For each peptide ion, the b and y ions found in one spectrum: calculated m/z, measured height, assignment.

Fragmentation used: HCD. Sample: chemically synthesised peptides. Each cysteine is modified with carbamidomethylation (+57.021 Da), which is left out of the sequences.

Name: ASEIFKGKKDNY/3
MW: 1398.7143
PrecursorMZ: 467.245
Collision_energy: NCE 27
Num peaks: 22
159.076 152 b2
182.081 39 y1
288.119 28 b3
296.124 25 y2
362.685 6 y6^2+
367.198 5 b7^2+
401.203 12 b4
411.151 4 y3
426.732 38 y7^2+
495.293 5 b9^2+
500.267 193 y8^2+
539.246 23 y4
552.806 9 b10^2+
556.809 327 y9^2+
609.828 34 b11^2+
621.330 700 y10^2+
664.846 999 y11^2+
667.341 13 y5
724.362 110 y6
852.457 55 y7
999.526 56 y8
1112.610 7 y9

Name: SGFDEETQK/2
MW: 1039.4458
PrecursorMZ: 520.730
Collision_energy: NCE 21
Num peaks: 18
145.061 166 b2
147.113 124 y1
275.171 49 y2
292.129 271 b3
375.169 4 y6^2+
376.219 126 y3
407.156 175 b4
448.703 839 y7^2+
477.214 109 y8^2+
505.262 174 y4
536.199 56 b5
634.304 314 y5
665.241 58 b6
749.331 999 y6
766.289 28 b7
894.348 59 b8
896.400 300 y7
953.421 97 y8

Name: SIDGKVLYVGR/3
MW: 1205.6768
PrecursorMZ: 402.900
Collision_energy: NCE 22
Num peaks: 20
166.108 6 y3^2+
175.119 8 y1
201.123 122 b2
232.140 46 y2
247.640 11 y4^2+
304.182 4 y5^2+
316.150 9 b3
331.209 79 y3
357.213 3 b7^2+
417.763 29 y7^2+
446.274 111 y8^2+
494.272 138 y4
501.267 9 b5
503.788 999 y9^2+
560.330 33 y10^2+
600.335 29 b6
607.356 152 y5
706.425 127 y6
713.419 25 b7
876.483 10 b8

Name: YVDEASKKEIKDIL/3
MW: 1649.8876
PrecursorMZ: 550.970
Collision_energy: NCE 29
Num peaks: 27
132.102 73 y1
245.186 54 y2
263.139 260 b2
360.213 7 y3
378.166 42 b3
429.768 19 y7^2+
488.308 46 y4
493.816 14 y8^2+
507.209 3 b4
525.759 7 b9^2+
537.332 31 y9^2+
572.850 50 y10^2+
578.246 3 b5
582.301 3 b10^2+
601.392 30 y5
637.372 105 y11^2+
646.348 18 b11^2+
665.278 2 b6
694.885 999 y12^2+
703.862 20 b12^2+
730.435 24 y6
744.419 294 y13^2+
760.404 32 b13^2+
858.529 29 y7
986.624 9 y8
1073.656 12 y9
1163.594 2 b10

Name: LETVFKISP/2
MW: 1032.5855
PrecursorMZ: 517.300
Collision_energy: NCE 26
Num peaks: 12
116.071 630 y1
203.103 312 y2
243.134 999 b2
344.182 208 b3
396.237 83 y7^2+
444.282 87 y4
591.350 382 y5
690.419 194 y6
791.466 782 y7
831.497 132 b7
918.529 405 b8
920.509 176 y8

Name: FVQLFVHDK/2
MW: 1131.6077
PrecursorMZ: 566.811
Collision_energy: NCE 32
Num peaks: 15
147.113 112 y1
247.144 528 b2
262.140 210 y2
323.171 45 y5^2+
375.203 483 b3
399.199 851 y3
443.743 114 y7^2+
488.287 114 b4
493.277 141 y8^2+
498.267 410 y4
635.355 19 b5
645.336 796 y5
758.420 950 y6
886.478 999 y7
985.547 150 y8

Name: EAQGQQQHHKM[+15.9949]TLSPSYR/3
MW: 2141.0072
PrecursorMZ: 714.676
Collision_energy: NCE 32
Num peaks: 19
175.119 163 y1
201.087 46 b2
329.146 150 b3
514.226 45 b5
522.267 256 y4
549.784 148 y9^2+
586.781 127 b10^2+
609.299 258 y5
618.314 307 y10^2+
686.843 292 y11^2+
722.383 213 y6
750.872 75 y12^2+
814.902 160 y13^2+
823.431 277 y7
878.931 52 y14^2+
907.442 999 y15^2+
970.466 192 y8
971.471 204 y16^2+
1235.620 50 y10

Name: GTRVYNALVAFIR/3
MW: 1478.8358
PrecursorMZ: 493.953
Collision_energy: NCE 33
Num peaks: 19
158.092 22 b3^2+
175.119 116 y1
288.203 54 y2
303.192 16 y5^2+
315.178 23 b3
346.180 21 b6^2+
381.698 73 b7^2+
414.246 20 b4
435.271 228 y3
438.240 14 b8^2+
506.309 738 y4
577.309 40 b5
605.377 999 y5
691.352 168 b6
718.461 135 y6
762.389 628 b7
789.498 32 y7
875.473 278 b8
974.542 7 b9

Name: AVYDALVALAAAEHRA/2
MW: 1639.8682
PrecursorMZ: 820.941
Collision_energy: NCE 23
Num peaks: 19
171.113 77 b2
449.203 95 b4
520.240 157 b5
583.295 145 y5
596.844 70 y12^2+
633.324 269 b6
654.332 278 y6
698.367 61 b14^2+
725.369 381 y7
732.393 278 b7
735.889 352 y14^2+
776.418 999 b15^2+
803.430 306 b8
838.453 292 y8
909.490 493 y9
916.514 161 b9
987.551 109 b10
1008.559 296 y10
1121.643 142 y11

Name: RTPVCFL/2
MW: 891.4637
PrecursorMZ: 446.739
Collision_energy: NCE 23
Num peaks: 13
132.102 294 y1
227.642 53 b4^2+
258.156 42 b2
279.170 417 y2
307.658 179 b5^2+
355.209 8 b3
381.192 36 b6^2+
439.201 58 y3
454.277 553 b4
538.269 2 y4
614.308 999 b5
635.322 14 y5
761.376 496 b6

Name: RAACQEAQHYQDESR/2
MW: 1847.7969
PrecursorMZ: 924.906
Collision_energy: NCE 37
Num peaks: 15
175.119 387 y1
262.151 947 y2
391.194 999 y3
506.221 108 y4
526.738 252 b9^2+
608.270 135 b10^2+
672.299 241 b11^2+
716.314 311 b6
729.813 408 b12^2+
797.342 245 y6
915.410 481 b8
934.401 136 y7
1052.469 256 b9
1133.497 310 y9
1458.618 422 b12

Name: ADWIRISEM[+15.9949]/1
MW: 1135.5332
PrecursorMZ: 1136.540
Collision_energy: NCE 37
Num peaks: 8
166.053 38 y1
187.071 26 b2
373.151 999 b3
486.235 184 b4
642.336 491 b5
755.420 54 b6
950.476 28 y7
971.495 235 b8

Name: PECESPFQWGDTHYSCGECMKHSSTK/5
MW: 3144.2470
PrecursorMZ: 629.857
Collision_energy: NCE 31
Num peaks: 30
147.113 154 y1
227.103 119 b2
248.160 102 y2
335.193 66 y3
387.133 165 b3
422.225 170 y4
489.728 108 y8^2+
516.176 213 b4
554.250 30 y9^2+
559.283 226 y5
571.238 224 y14^3+
582.760 26 y10^2+
603.208 999 b5
604.920 241 y15^3+
643.263 95 y16^3+
662.270 629 y17^3+
687.378 88 y6
700.261 229 b6
706.292 232 y12^2+
724.296 624 y18^3+
787.823 309 y13^2+
818.419 94 y7
847.329 212 b7
856.353 114 y14^2+
906.877 116 y15^2+
975.388 103 b8
978.450 80 y8
992.901 147 y17^2+
1085.941 33 y18^2+
1411.576 32 y12